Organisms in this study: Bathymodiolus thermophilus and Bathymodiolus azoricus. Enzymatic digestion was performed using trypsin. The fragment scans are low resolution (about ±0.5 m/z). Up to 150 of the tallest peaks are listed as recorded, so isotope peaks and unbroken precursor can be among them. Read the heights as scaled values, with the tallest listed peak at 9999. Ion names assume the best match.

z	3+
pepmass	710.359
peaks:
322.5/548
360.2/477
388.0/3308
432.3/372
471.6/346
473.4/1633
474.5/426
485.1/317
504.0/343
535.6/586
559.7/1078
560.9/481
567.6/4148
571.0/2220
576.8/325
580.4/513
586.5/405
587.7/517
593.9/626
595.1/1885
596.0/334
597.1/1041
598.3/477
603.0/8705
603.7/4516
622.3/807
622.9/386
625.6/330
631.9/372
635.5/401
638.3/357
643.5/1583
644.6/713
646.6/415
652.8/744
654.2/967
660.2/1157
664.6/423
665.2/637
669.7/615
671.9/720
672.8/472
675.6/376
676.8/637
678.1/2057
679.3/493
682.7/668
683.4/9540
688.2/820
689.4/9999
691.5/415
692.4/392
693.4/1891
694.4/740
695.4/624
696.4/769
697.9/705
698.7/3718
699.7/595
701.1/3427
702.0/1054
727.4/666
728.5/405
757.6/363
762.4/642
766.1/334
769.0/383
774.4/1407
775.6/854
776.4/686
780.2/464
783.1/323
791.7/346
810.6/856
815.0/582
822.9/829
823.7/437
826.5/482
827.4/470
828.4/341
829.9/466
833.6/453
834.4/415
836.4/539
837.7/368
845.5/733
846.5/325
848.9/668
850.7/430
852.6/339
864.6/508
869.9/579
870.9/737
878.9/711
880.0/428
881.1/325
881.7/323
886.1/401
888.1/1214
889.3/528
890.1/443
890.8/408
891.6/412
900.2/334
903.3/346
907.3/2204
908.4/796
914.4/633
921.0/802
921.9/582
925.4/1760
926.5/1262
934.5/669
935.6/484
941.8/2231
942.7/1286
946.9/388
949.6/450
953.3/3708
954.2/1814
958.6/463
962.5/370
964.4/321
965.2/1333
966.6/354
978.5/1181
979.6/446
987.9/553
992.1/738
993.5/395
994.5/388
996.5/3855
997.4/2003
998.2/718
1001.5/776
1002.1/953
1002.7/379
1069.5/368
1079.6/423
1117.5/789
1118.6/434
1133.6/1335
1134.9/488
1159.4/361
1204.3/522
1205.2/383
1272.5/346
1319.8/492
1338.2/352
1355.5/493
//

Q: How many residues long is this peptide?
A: 19 amino acid residues.

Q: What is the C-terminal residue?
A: Arginine, symbol R.

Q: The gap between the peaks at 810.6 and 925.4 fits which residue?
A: Observed 114.8, residue mass 115.0, matched to aspartate (D).

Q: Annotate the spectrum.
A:
y11^2 603.0
y10^2 567.6
b9 or y18^2 996.5
y17^2 953.3
y7^2 388.0
b12^2 678.1
b6-H2O 693.4
b8 925.4
y4 473.4
y6 643.5
y7 774.4
y10 1133.6
b8+i 926.5
y12^2 660.2
b7 810.6
y7+i 775.6
y15^2 822.9
b6-H2O+i 694.4
y6+i 644.6
y4+i 474.5
b4 485.1

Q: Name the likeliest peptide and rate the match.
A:
1) HSMELLVDAPM[Oxidation]DMGLGIKR, 0.99